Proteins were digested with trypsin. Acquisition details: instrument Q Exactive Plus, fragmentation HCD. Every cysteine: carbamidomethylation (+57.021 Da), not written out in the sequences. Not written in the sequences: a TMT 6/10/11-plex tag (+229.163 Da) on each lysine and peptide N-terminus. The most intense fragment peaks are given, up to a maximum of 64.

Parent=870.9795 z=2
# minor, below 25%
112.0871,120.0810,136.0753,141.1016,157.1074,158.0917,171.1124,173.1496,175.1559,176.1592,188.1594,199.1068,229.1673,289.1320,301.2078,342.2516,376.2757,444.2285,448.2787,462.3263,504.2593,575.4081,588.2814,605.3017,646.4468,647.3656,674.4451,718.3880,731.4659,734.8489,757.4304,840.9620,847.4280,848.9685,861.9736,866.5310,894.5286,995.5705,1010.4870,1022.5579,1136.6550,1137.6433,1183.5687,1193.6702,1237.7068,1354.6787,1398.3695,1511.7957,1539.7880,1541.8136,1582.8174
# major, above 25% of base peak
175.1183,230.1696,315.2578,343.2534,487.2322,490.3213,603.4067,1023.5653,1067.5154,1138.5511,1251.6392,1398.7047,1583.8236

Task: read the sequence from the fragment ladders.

The precursor is at m/z 870.9795, its charge is 2+, and its neutral mass is 1739.944 Da.

y ions, from the C-terminus, starting at water plus a proton (19.018):
y1 175.1183: +156.1005 = R
y ion 504.2593: +329.1410 = a gap (residues unknown)
y ion 605.3017: +101.0424 = T
y ion 718.3880: +113.0863 = L/I
y ion 847.4280: +129.0400 = E
y ion 1010.4870: +163.0590 = Y
y ion 1067.5154: +57.0284 = G
y ion 1138.5511: +71.0357 = A
y ion 1251.6392: +113.0881 = L/I
y ion 1398.7047: +147.0655 = F
From: last y ion; to: whole peptide (MH+); difference: 342.25 = L/I with the terminal +229.16

Here is the b series, read from the N-terminus and starting from a proton (1.007):
b1 343.2534: +342.2461 = L/I with the terminal +229.16
b2 490.3213: +147.0679 = F
b3 603.4067: +113.0854 = L/I
b4 674.4451: +71.0384 = A
b5 731.4659: +57.0208 = G
b6 894.5286: +163.0627 = Y
b7 1023.5653: +129.0367 = E
b8 1136.6550: +113.0897 = L/I
b9 1237.7068: +101.0518 = T

What the steps support is LFLAGYELT<329.1410>R; they leave the rest open. Mass does not tell L from I, so L stands for either.

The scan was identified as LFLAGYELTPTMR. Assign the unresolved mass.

329.1410: PTM, 329.141 by calculation
Its calculated mass is 1739.948 Da, and the precursor gives 1739.944.

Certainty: 0.99
Peak annotations: immonium R-NH3 at 112.0871 | immonium F at 120.0810 | immonium Y at 136.0753 | y1-H2O+ at 157.1074 | y1-NH3+ at 158.0917 | internal TP-CO at 171.1124 | y1+ at 175.1183 | internal TP at 199.1068 | tag ion at 230.1696 | y2-NH3+ at 289.1320 | a1+ at 315.2578 | b1+ at 343.2534 | a2+ at 462.3263 | y4-NH3+ at 487.2322 | b2+ at 490.3213 | y4+ at 504.2593 | a3+ at 575.4081 | y5-NH3+ at 588.2814 | b3+ at 603.4067 | y5+ at 605.3017 | a4+ at 646.4468 | b4+ at 674.4451 | y6+ at 718.3880 | b5+ at 731.4659 | y7+ at 847.4280 | precursor-H2O++ at 861.9736 | a6+ at 866.5310 | b6+ at 894.5286 | a7+ at 995.5705 | y8+ at 1010.4870 | b7+ at 1023.5653 | y9+ at 1067.5154 | b8+ at 1136.6550 | y10+ at 1138.5511 | b9+ at 1237.7068 | y11+ at 1251.6392 | y12+ at 1398.7047